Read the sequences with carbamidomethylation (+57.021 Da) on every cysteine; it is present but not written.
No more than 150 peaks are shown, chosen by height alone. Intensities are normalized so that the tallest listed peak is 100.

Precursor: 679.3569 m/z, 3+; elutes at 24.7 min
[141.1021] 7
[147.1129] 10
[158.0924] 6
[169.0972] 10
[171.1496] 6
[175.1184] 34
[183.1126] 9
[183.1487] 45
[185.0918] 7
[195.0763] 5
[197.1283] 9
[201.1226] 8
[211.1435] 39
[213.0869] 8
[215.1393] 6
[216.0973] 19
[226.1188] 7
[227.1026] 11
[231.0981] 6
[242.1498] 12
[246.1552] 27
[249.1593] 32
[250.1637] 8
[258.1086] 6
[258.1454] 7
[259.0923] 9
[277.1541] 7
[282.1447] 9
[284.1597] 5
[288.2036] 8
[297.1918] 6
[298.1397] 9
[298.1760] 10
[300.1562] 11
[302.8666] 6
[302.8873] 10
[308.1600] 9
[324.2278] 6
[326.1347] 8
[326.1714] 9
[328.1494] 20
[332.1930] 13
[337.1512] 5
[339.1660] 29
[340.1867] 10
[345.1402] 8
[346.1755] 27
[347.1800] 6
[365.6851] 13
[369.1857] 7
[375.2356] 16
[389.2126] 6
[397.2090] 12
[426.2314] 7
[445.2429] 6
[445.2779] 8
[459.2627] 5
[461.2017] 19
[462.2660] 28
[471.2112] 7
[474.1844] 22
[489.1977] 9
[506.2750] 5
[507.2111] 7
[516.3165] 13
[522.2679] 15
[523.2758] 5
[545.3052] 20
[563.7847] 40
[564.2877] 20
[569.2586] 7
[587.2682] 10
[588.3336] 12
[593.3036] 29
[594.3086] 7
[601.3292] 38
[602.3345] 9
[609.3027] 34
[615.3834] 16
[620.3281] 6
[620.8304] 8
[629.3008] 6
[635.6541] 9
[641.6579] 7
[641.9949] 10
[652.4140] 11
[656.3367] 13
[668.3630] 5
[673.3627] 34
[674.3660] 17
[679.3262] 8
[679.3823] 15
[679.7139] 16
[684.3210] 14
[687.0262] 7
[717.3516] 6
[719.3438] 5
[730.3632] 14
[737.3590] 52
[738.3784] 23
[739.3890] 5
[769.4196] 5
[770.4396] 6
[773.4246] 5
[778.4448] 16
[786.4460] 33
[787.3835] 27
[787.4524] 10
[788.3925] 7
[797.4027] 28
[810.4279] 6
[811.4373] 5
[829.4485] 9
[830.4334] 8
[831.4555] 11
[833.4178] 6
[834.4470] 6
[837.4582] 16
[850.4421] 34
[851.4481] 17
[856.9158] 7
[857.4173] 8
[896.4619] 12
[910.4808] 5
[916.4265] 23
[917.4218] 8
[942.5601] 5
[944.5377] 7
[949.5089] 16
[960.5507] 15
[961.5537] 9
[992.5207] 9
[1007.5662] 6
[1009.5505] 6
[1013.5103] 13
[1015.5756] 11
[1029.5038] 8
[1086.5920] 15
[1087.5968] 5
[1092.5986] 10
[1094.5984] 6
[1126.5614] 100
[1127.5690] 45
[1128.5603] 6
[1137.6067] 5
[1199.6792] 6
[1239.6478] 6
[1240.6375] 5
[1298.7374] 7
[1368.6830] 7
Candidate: IPLSQEEIPLQ[+0.9840]GHAFEAR (0.90)
Mods: deamidation on Q11
Calculated mass: 2035.0375 Da
Precursor error: +5.6 ppm
Bonds covered: 14 of 17
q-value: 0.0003
Observed mass: 2035.049 Da
Residues the ladder does not order: S4-E6, F15-E16
Marked peaks: y1-NH3 158.0924, y1 175.1184, a2 183.1487, b2 211.1435, y2 246.1552, int PLS 298.1760, int LQ[+0.9840]G 300.1562, b3 324.2278, int EIP 340.1867, int SQE 345.1402, y6^2 365.6851, int PLQ[+0.9840]G 397.2090, int PLSQ 426.2314, int SQEE 474.1844, y4 522.2679, y4 13C 523.2758, y10^2 563.7847, y10^2 13C 564.2877, y5 593.3036, y5 13C 594.3086, y16^3 609.3027, y11^2 620.3281, y11^2 13C 620.8304, y17^3 641.6579, y17^3 13C 641.9949, b6 668.3630, int PLSQEE 684.3210, y6 730.3632, y7 787.3835, y7 13C 788.3925, b7 797.4027, y15^2 856.9158, y15^2 13C 857.4173, b8 910.4808, y8 916.4265, y8 13C 917.4218, y9 1029.5038, y10 1126.5614, y10 13C 1127.5690, y11 1239.6478, y12 1368.6830

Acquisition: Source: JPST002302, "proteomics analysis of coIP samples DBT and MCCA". The sample was prepared from Mus musculus. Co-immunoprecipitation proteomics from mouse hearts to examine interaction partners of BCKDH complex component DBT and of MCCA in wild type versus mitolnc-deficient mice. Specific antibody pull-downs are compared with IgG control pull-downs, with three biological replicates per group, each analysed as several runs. Conditions of this sample: treatment: anti-MCCA antibody pull-down. Protease used: trypsin. The measurements used Q Exactive as the mass spectrometer and HCD for fragmentation.